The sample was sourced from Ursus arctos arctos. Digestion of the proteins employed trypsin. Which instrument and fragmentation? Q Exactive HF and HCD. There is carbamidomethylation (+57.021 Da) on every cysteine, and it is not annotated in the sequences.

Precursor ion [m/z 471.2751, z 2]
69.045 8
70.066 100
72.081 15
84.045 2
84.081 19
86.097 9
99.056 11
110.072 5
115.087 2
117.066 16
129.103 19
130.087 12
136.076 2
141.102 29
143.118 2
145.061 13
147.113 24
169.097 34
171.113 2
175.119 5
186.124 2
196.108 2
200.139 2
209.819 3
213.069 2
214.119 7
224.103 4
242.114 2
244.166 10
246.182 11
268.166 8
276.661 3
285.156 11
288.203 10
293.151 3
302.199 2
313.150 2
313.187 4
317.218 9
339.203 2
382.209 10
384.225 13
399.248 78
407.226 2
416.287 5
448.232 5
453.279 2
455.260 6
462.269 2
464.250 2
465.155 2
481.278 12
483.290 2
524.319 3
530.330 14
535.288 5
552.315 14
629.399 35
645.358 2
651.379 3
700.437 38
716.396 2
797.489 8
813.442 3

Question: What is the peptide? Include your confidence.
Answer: GSPAVNVAVK, 0.99

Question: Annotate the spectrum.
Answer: 70.066 = Imm-P, 399.248 = y8^2+, 700.437 = y7, 629.399 = y6, 169.097 = internal PA, 141.102 = internal PA-28, 147.113 = y1, 84.081 = Imm-K-17, 129.103 = y1-18, 117.066 = a2, 72.081 = Imm-V, 530.330 = y5, 552.315 = internal PAVNVA, 145.061 = b2, 384.225 = internal AVNV, 130.087 = y1-17, 481.278 = internal PAVNV, 285.156 = a4, 246.182 = y2, 382.209 = internal PAVN, 317.218 = y3, 797.489 = y8, 268.166 = internal PAV, 214.119 = a3, 416.287 = y4, 313.187 = internal VNV, 224.103 = b3-18, 313.150 = b4, 462.269 = parent-18^2+, 171.113 = internal AV, 143.118 = internal AV-28, 242.114 = b3

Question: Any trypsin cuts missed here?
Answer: Zero.

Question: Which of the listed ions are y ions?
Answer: y1, y2, y3, y4, y5, y6, y7 and y8.

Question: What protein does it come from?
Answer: Transthyretin (TTR, A0A452QDC8, Ursus americanus), residues 42 to 51; number of other genes with the same peptide: 1.

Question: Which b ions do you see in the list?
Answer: b2, b3 and b4.